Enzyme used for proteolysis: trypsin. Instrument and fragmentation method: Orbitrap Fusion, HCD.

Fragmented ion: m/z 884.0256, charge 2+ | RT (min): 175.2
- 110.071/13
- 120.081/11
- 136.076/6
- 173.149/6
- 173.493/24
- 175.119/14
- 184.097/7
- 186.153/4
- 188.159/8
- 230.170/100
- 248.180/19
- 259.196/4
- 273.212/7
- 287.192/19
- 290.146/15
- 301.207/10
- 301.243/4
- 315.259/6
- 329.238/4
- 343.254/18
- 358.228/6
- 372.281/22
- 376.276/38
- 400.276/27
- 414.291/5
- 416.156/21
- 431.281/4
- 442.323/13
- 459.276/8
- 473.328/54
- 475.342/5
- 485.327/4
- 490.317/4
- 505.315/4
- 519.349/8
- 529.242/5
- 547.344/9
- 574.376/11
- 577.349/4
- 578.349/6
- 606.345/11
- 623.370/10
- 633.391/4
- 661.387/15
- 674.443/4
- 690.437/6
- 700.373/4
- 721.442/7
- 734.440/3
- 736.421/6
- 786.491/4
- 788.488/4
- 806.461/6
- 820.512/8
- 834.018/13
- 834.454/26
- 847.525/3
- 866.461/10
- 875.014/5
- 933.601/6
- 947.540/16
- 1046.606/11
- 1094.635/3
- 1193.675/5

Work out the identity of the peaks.
* 376.276 = y1
* 473.328 = y2
* 574.376 = y3
* 721.442 = y4
* 820.512 = y5
* 933.601 = y6
* 301.207 = b1
* 358.228 = b2
* 459.276 = b3
* 606.345 = b4
* 834.454 = b5
* 947.540 = b6
* 1046.606 = b7
* 1193.675 = b8
* 273.212 = a1
* 431.281 = a3
* 578.349 = a4
* 806.461 = a5
* 875.014 = parent-18^2+
* 120.081 = immonium F
* 230.170 = tag ion

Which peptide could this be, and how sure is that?
#1 (tmt)-AGTFK(succ)IVFTPK(tmt): highly likely